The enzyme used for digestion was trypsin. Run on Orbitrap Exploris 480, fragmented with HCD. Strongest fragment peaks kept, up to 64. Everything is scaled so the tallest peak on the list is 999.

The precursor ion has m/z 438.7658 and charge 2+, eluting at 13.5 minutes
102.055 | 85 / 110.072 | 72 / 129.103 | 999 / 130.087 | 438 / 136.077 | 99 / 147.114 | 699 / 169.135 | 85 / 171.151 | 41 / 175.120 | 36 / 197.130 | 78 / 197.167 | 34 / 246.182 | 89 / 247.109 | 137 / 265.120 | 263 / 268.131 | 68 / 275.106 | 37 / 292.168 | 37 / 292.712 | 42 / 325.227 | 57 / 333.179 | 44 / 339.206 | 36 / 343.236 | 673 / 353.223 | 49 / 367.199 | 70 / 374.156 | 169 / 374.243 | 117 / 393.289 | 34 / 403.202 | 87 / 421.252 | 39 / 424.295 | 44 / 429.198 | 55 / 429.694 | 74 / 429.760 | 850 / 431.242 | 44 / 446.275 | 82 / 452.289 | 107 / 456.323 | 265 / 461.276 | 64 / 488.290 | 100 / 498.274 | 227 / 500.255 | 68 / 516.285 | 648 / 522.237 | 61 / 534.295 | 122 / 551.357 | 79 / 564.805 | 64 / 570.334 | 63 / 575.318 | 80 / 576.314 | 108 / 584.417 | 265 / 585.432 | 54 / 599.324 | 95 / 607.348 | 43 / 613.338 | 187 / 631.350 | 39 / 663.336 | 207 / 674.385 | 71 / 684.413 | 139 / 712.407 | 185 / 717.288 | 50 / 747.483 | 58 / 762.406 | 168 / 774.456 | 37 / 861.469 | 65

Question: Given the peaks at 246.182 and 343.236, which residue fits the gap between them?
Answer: With a residue mass of 97.053, proline (P) matches the gap of 97.054.

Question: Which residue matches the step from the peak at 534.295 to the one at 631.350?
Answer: Observed 97.055, residue mass 97.053, matched to proline (P).

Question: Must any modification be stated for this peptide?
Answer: No, none.

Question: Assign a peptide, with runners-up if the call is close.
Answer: EYKLPVK
Assignment confidence: 0.99
Other candidates: none

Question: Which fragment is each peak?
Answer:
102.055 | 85 a1 / 110.072 | 72 n/a / 129.103 | 999 y1-H2O / 130.087 | 438 y1-NH3 / 136.077 | 99 Imm-Y / 147.114 | 699 y1 / 169.135 | 85 PV-CO internal / 171.151 | 41 n/a / 175.120 | 36 n/a / 197.130 | 78 PV internal / 197.167 | 34 n/a / 246.182 | 89 y2 / 247.109 | 137 n/a / 265.120 | 263 a2 / 268.131 | 68 n/a / 275.106 | 37 b2-H2O / 292.168 | 37 YK internal / 292.712 | 42 y5++ / 325.227 | 57 y3-H2O / 333.179 | 44 n/a / 339.206 | 36 n/a / 343.236 | 673 y3 / 353.223 | 49 n/a / 367.199 | 70 n/a / 374.156 | 169 n/a / 374.243 | 117 y6++ / 393.289 | 34 n/a / 403.202 | 87 b3-H2O / 421.252 | 39 n/a / 424.295 | 44 n/a / 429.198 | 55 n/a / 429.694 | 74 n/a / 429.760 | 850 precursor-H2O++ / 431.242 | 44 n/a / 446.275 | 82 n/a / 452.289 | 107 n/a / 456.323 | 265 y4 / 461.276 | 64 n/a / 488.290 | 100 n/a / 498.274 | 227 n/a / 500.255 | 68 n/a / 516.285 | 648 b4-H2O / 522.237 | 61 n/a / 534.295 | 122 b4 / 551.357 | 79 n/a / 564.805 | 64 n/a / 570.334 | 63 n/a / 575.318 | 80 n/a / 576.314 | 108 n/a / 584.417 | 265 y5 / 585.432 | 54 n/a / 599.324 | 95 n/a / 607.348 | 43 n/a / 613.338 | 187 b5-H2O / 631.350 | 39 b5 / 663.336 | 207 n/a / 674.385 | 71 n/a / 684.413 | 139 n/a / 712.407 | 185 b6-H2O / 717.288 | 50 n/a / 747.483 | 58 y6 / 762.406 | 168 n/a / 774.456 | 37 n/a / 861.469 | 65 n/a

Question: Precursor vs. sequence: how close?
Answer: Taking 438.7631 as the calculated m/z, the error equals +6.1 ppm.